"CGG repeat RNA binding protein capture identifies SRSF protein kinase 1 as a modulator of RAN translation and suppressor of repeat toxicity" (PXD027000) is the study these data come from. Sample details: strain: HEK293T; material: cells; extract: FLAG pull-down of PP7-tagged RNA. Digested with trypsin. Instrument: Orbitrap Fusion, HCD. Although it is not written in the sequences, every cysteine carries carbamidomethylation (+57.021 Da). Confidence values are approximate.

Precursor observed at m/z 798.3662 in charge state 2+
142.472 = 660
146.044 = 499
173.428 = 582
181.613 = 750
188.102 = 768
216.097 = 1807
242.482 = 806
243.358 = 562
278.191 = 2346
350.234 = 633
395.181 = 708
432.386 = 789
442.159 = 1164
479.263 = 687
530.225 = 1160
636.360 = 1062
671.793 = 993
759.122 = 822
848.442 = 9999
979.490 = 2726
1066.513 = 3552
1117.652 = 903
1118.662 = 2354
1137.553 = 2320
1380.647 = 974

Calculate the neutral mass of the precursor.
(m/z − 1.00728) × 2 = 1594.718 Da.

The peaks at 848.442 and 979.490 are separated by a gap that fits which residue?
Subtraction gives 131.048, which matches the residue mass of methionine (M) (131.040).

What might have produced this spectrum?
NTDQASMPDNTAAQK[Label:2H(4)]
P(correct): 99%
Close rivals: -

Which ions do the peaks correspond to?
[(188.102, "a2"), (216.097, "b2"), (350.234, "y3"), (442.159, "b4-NH3"), (530.225, "b5"), (636.360, "y6"), (848.442, "y8"), (979.490, "y9"), (1066.513, "y10"), (1137.553, "y11"), (1380.647, "y13")]

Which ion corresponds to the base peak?
The signal at m/z 848.442 corresponds to y8, namely the last 8 residues (PDNTAAQK), charge 1+.

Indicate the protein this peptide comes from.
Myosin-11 (MYH11, P35749), residues 366 to 380; the same sequence is also encoded elsewhere (other genes: 1).

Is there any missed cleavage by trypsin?
Zero missed sites.

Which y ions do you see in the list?
y3, y6, y8, y9, y10, y11 and y13.